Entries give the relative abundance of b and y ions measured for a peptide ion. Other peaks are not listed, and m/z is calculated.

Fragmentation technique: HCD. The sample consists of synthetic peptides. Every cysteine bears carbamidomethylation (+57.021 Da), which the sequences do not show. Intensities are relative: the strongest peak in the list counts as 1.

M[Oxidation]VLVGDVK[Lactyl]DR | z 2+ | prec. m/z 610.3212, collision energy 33
175.119 <0.164> <y1>;
247.111 <0.457> <b2>;
290.146 <0.026> <y2>;
360.195 <0.698> <b3>;
430.727 <0.007> <y7++>;
459.264 <0.031> <b4>;
487.269 <0.005> <y8++>;
490.262 <0.056> <y3>;
589.330 <0.314> <y4>;
704.357 <0.094> <y5>;
761.379 <1.000> <y6>;
860.447 <0.924> <y7>;
973.531 <0.886> <y8>;
1072.600 <0.064> <y9>

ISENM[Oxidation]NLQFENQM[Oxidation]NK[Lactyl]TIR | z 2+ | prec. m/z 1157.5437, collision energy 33
175.119 <1.000> <y1>;
288.203 <0.321> <y2>;
389.251 <0.737> <y3>;
589.367 <0.351> <y4>;
703.410 <0.368> <y5>;
705.287 <0.239> <b6>;
818.371 <0.251> <b7>;
1092.547 <0.601> <y8>;
1221.589 <0.584> <y9>;
1368.658 <0.975> <y10>;
1496.716 <0.505> <y11>

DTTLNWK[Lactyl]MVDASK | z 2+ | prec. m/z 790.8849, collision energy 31
147.113 <0.975> <y1>;
217.082 <0.730> <b2>;
234.145 <0.512> <y2>;
305.182 <0.669> <y3>;
318.130 <0.621> <b3>;
420.209 <0.819> <y4>;
431.214 <0.291> <b4>;
466.230 <0.036> <b7++>;
519.277 <0.481> <y5>;
545.257 <0.310> <b5>;
575.782 <0.233> <y9++>;
581.284 <0.042> <b9++>;
632.324 <0.421> <y10++>;
650.318 <0.852> <y6>;
731.336 <0.201> <b6>;
850.434 <0.587> <y7>;
931.452 <0.063> <b7>;
1036.513 <0.474> <y8>;
1062.492 <0.061> <b8>;
1150.556 <1.000> <y9>;
1161.561 <0.022> <b9>;
1263.640 <0.125> <y10>;
1364.688 <0.011> <y11>

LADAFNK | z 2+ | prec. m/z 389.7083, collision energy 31
147.113 <0.265> <y1>;
185.128 <0.428> <b2>;
240.134 <0.018> <y4++>;
261.156 <0.453> <y2>;
300.155 <0.129> <b3>;
408.224 <0.196> <y3>;
479.261 <0.326> <y4>;
518.261 <0.060> <b5>;
594.288 <1.000> <y5>;
632.304 <0.012> <b6>;
665.325 <0.968> <y6>

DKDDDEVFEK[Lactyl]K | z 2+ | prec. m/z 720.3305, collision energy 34
147.113 <0.576> <y1>;
244.129 <0.346> <b2>;
347.229 <1.000> <y2>;
359.156 <0.328> <b3>;
474.183 <0.217> <b4>;
476.271 <0.319> <y3>;
589.210 <0.175> <b5>;
623.340 <0.676> <y4>;
662.817 <0.318> <y10++>;
718.253 <0.153> <b6>;
722.408 <0.295> <y5>;
817.321 <0.178> <b7>;
851.451 <0.340> <y6>;
966.478 <0.267> <y7>;
1081.505 <0.353> <y8>;
1093.432 <0.152> <b9>;
1196.532 <0.819> <y9>;
1293.548 <0.093> <b10>

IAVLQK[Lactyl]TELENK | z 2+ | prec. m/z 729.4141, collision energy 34
147.113 <0.401> <y1>;
185.128 <1.000> <b2>;
261.156 <0.294> <y2>;
284.197 <0.688> <b3>;
390.198 <0.157> <y3>;
397.281 <0.065> <b4>;
503.282 <0.173> <y4>;
531.277 <0.075> <y8++>;
632.325 <0.238> <y5>;
733.373 <0.493> <y6>;
933.489 <0.498> <y7>;
1061.547 <0.404> <y8>;
1174.631 <0.562> <y9>;
1273.700 <0.173> <y10>;
1344.737 <0.075> <y11>

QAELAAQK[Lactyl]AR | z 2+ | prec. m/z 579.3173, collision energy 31
175.119 <0.152> <y1>;
200.103 <0.316> <b2>;
246.156 <0.118> <y2>;
323.188 <0.033> <y5++>;
329.146 <0.344> <b3>;
358.706 <0.025> <y6++>;
415.248 <0.029> <y7++>;
442.230 <0.032> <b4>;
446.272 <0.177> <y3>;
492.261 <0.003> <b9++>;
513.267 <0.017> <b5>;
515.288 <0.012> <y9++>;
574.331 <0.382> <y4>;
584.304 <0.010> <b6>;
645.368 <0.918> <y5>;
712.362 <0.005> <b7>;
716.405 <1.000> <y6>;
829.489 <0.465> <y7>;
958.532 <0.554> <y8>;
983.516 <0.009> <b9>;
1029.569 <0.106> <y9>

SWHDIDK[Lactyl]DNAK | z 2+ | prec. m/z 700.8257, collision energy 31
147.113 <0.289> <y1>;
218.150 <0.088> <y2>;
274.119 <0.136> <b2>;
332.193 <0.110> <y3>;
411.178 <0.276> <b3>;
447.220 <0.047> <y4>;
526.204 <0.127> <b4>;
535.233 <0.031> <b8++>;
564.270 <1.000> <y9++>;
592.254 <0.019> <b9++>;
627.773 <0.015> <b10++>;
639.289 <0.044> <b5>;
647.336 <0.158> <y5>;
657.310 <0.042> <y10++>;
754.315 <0.073> <b6>;
762.363 <0.139> <y6>;
875.447 <0.202> <y7>;
990.474 <0.427> <y8>;
1069.458 <0.062> <b8>;
1127.533 <0.164> <y9>;
1183.501 <0.007> <b9>;
1254.539 <0.039> <b10>

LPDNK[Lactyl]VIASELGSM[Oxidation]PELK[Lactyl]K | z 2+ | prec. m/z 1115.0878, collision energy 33
147.113 <0.276> <y1>;
211.144 <0.187> <b2>;
347.229 <0.694> <y2>;
440.214 <0.407> <b4>;
460.313 <0.265> <y3>;
640.330 <0.428> <b5>;
686.408 <1.000> <y5>;
739.398 <0.405> <b6>;
1377.693 <0.244> <y12>

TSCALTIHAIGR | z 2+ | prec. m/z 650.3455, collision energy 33
175.119 <0.192> <y1>;
189.087 <0.099> <b2>;
232.140 <0.146> <y2>;
333.706 <0.015> <y6++>;
345.224 <0.109> <y3>;
349.118 <0.121> <b3>;
384.230 <0.055> <y7++>;
416.262 <0.278> <y4>;
420.155 <0.157> <b4>;
440.772 <0.093> <y8++>;
476.290 <0.053> <y9++>;
478.237 <0.011> <b9++>;
533.239 <0.047> <b5>;
553.320 <0.639> <y5>;
556.306 <0.200> <y10++>;
599.822 <0.081> <y11++>;
634.286 <0.024> <b6>;
666.405 <0.401> <y6>;
747.371 <0.009> <b7>;
767.452 <1.000> <y7>;
880.536 <0.554> <y8>;
884.429 <0.035> <b8>;
951.573 <0.478> <y9>;
955.467 <0.043> <b9>;
1068.551 <0.027> <b10>;
1111.604 <0.259> <y10>;
1198.636 <0.027> <y11>

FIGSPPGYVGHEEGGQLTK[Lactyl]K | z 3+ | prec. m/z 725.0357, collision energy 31
147.113 <0.153> <y1>;
261.160 <0.357> <b2>;
318.181 <0.080> <b3>;
347.229 <0.160> <y2>;
405.213 <0.059> <b4>;
448.277 <0.085> <y3>;
561.361 <0.057> <y4>;
599.807 <0.008> <y10++>;
628.318 <0.031> <y11++>;
677.852 <0.014> <y12++>;
689.419 <0.001> <y5>;
746.441 <0.015> <y6>;
759.383 <0.013> <y13++>;
787.894 <0.038> <y14++>;
803.462 <0.031> <y7>;
836.420 <0.207> <y15++>;
884.947 <1.000> <y16++>;
928.463 <0.085> <y17++>;
932.505 <0.093> <y8>;
956.974 <0.432> <y18++>;
1013.516 <0.020> <y19++>;
1013.997 <0.024> <b19++>;
1061.547 <0.066> <y9>;
1198.606 <0.028> <y10>;
1255.628 <0.116> <y11>;
1354.696 <0.016> <y12>;
1517.759 <0.019> <y13>;
1574.781 <0.010> <y14>;
1671.834 <0.052> <y15>

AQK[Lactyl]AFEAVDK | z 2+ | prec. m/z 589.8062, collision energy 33
147.113 <0.384> <y1>;
200.103 <0.435> <b2>;
262.140 <0.452> <y2>;
361.208 <0.158> <y3>;
400.219 <0.402> <b3>;
432.245 <0.322> <y4>;
471.256 <0.045> <b4>;
490.258 <0.132> <y8++>;
561.288 <0.260> <y5>;
708.356 <0.596> <y6>;
747.367 <0.032> <b6>;
779.393 <1.000> <y7>;
979.509 <0.908> <y8>